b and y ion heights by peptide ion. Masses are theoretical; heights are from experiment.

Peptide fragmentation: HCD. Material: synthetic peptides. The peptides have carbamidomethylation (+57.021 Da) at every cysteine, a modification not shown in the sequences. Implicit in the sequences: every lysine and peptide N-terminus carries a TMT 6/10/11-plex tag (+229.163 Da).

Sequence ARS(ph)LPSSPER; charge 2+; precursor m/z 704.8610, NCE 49
175.119 100 y1
301.207 23 b1
304.162 3 y2
401.214 18 y3
457.308 17 b2
488.246 8 y4
575.278 4 y5
672.331 20 y6
785.415 10 y7

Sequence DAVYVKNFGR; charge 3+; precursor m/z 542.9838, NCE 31
175.119 56 y1
232.140 5 y2
345.197 22 b1
379.209 3 y3
416.234 21 b2
425.758 9 y5^2
475.293 5 y6^2
493.252 8 y4
515.303 48 b3
556.824 18 y7^2
567.850 60 b6^2
606.359 16 y8^2
624.871 73 b7^2
641.877 100 y9^2
678.366 37 b4
698.405 36 b8^2
726.916 87 b9^2
777.434 9 b5
850.510 10 y5
949.578 5 y6
1112.641 7 y7

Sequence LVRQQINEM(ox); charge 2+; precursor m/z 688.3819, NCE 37
166.053 18 y1
343.254 35 b1
363.745 21 b4^2
427.774 49 b5^2
442.323 42 b2
484.316 21 b6^2
541.338 100 b7^2
598.424 19 b3
605.859 88 b8^2
726.482 17 b4
854.541 21 b5
967.625 19 b6
1081.668 24 b7
1210.711 8 b8

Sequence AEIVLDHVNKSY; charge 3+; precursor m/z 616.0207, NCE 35
182.081 3 y1
269.113 1 y2
301.207 8 b1
430.250 32 b2
488.774 15 y6^2
504.290 63 b7^2
543.334 54 b3
546.288 2 y7^2
553.824 9 b8^2
610.845 8 b9^2
626.371 29 y3
642.402 57 b4
740.414 70 y4
755.486 17 b5
839.482 30 y5
870.513 100 b6
976.541 5 y6
1007.572 4 b7
1091.568 3 y7
1204.652 2 y8

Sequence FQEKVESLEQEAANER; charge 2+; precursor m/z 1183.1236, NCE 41
175.119 100 y1
304.162 18 y2
377.239 77 b1
418.204 15 y3
489.242 22 y4
505.297 54 b2
560.279 84 y5
634.340 54 b3
689.321 16 y6
710.416 10 b8^2
774.937 24 b9^2
817.380 48 y7
838.967 19 b10^2
903.488 13 b11^2
930.979 4 y14^2
939.006 7 b12^2
946.422 10 y8
991.598 31 b4
1059.506 5 y9
1090.666 11 b5
1096.068 4 b15^2
1146.539 24 y10
1219.709 10 b6
1306.741 4 b7
1374.650 7 y12